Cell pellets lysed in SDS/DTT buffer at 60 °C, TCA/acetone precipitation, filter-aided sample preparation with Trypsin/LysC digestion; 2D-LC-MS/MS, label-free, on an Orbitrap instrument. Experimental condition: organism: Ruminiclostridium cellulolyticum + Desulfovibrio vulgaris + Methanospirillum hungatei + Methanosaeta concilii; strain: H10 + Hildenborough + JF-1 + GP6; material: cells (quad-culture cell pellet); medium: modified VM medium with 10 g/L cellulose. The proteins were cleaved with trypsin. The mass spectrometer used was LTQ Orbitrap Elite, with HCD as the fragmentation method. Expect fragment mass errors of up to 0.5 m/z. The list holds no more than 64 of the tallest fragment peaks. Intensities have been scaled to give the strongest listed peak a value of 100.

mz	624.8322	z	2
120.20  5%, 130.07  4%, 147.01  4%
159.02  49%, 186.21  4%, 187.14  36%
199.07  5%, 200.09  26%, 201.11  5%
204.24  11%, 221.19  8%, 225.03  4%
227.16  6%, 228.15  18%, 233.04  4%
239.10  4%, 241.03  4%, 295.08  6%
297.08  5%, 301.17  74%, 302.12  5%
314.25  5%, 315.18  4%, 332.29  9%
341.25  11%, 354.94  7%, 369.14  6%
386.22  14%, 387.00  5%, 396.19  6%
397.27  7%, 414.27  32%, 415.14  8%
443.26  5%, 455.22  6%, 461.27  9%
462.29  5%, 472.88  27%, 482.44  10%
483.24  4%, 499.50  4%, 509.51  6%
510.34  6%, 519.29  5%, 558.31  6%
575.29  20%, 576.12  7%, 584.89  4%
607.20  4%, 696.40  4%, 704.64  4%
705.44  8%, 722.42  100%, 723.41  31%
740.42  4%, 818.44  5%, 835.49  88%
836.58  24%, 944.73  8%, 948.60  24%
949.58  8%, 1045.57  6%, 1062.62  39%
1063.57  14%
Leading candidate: SVNLIFNEQGK, probability 99%
Mass error: -0.9 ppm
Explained intensity: 73%
Cleavages seen: 8 of 10
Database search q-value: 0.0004
From protein: RNA-binding protein Hfq (hfq, B8I2Q2)
Taxon: Ruminiclostridium cellulolyticum
Fragment assignments: 204.24 -> y2, 332.29 -> y3, 461.27 -> y4, 575.29 -> y5, 722.42 -> y6, 835.49 -> y7, 948.60 -> y8, 1062.62 -> y9, 187.14 -> b2, 301.17 -> b3, 414.27 -> b4, 130.07 -> y1-NH3, 186.21 -> y2-H2O, 314.25 -> y3-H2O, 443.26 -> y4-H2O, 558.31 -> y5-NH3, 705.44 -> y6-NH3, 818.44 -> y7-NH3, 396.19 -> b4-H2O, 397.27 -> b4-NH3, 509.51 -> b5-H2O, 159.02 -> a2, 386.22 -> a4, 120.20 -> F immonium, 415.14 -> b4 iso1, 576.12 -> y5 iso1, 723.41 -> y6 iso1, 836.58 -> y7 iso1, 949.58 -> y8 iso1, 1063.57 -> y9 iso1